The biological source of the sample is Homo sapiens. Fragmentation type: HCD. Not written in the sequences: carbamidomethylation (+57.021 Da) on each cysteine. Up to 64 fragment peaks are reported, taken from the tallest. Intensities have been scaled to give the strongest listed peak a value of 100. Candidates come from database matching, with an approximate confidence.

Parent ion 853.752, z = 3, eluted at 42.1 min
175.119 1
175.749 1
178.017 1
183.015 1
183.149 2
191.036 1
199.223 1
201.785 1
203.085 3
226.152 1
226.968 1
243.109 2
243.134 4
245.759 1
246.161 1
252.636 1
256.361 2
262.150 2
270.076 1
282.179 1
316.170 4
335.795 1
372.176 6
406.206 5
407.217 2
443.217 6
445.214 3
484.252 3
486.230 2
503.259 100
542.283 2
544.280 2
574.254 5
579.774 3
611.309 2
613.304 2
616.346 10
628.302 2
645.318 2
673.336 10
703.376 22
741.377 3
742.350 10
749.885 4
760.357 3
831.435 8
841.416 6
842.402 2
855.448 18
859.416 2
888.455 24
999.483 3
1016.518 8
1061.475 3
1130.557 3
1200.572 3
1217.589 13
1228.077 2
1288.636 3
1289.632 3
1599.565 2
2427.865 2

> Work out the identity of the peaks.
175.119 [y1 +R], 262.150 [y2 +S], 406.206 [y4 +GS], 503.259 [y5 +P], 616.346 [y6 +L], 703.376 [y7 +S], 831.435 [y8 +Q], 888.455 [y9 +G], 1016.518 [y10 +Q], 1130.557 [y11 +N], 1217.589 [y12 +S], 1288.636 [y13 +A], 749.885 [y15++ +PL], 203.085 [b2 +MA], 316.170 [b3 +L], 445.214 [b4 +E], 574.254 [b5 +E], 760.357 [b7 +VS], 859.416 [b8 +V], 1061.475 [b10 +SD], 486.230 [y5-NH3], 407.217 [y8-H2O++], 999.483 [y10-NH3], 1200.572 [y12-NH3], 741.377 [y15-NH3++], 842.402 [y17-NH3++], 742.350 [b7-H2O], 841.416 [b8-H2O], 243.109 [internal NQ], 243.134 [internal LE], 282.179 [internal PLA], 372.176 [internal LEE], 443.217 [internal ALEE], 1289.632 [y13 isotope]

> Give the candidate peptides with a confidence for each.
MALEEVSVSDPLASNQGQSLPGSSR (very strong, 99%)

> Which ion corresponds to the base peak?
Identity of m/z 503.259: y5 - the last 5 residues (PGSSR), charge 1+.

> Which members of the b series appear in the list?
b2, b3, b4, b5, b7, b8 and b10.

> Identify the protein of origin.
RNA polymerase II elongation factor ELL3 (ELL3, Q9HB65), residues 157 to 181.